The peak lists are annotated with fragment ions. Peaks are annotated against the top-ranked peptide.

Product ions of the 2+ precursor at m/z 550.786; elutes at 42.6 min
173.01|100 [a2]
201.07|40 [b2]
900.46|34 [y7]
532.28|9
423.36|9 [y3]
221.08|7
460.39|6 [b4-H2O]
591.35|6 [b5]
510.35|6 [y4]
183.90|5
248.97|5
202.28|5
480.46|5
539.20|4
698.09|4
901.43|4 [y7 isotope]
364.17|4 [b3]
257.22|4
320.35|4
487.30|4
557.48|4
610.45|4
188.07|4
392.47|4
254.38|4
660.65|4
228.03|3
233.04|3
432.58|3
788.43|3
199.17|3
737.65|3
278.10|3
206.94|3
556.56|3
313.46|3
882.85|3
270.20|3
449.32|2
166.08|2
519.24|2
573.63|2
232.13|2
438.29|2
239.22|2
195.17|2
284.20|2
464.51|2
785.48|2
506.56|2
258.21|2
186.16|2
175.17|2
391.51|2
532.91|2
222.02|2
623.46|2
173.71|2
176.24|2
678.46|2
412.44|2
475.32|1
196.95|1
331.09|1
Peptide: SIYNISFEK, probability 98%
Modifications: none
Calculated mass: 1099.5550 Da
Explained intensity: 56%
Bond coverage: 4 of 8
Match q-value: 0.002
Species: Mus musculus
Precursor neutral mass: 1099.557 Da

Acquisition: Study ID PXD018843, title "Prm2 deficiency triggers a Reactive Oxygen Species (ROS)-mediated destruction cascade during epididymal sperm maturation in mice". The sample was sourced from Mus musculus. Protease for the digest: trypsin. Mass spectrometer LTQ Orbitrap Elite, fragmentation CID. Low-resolution MS/MS; allow 0.5 m/z on fragment masses.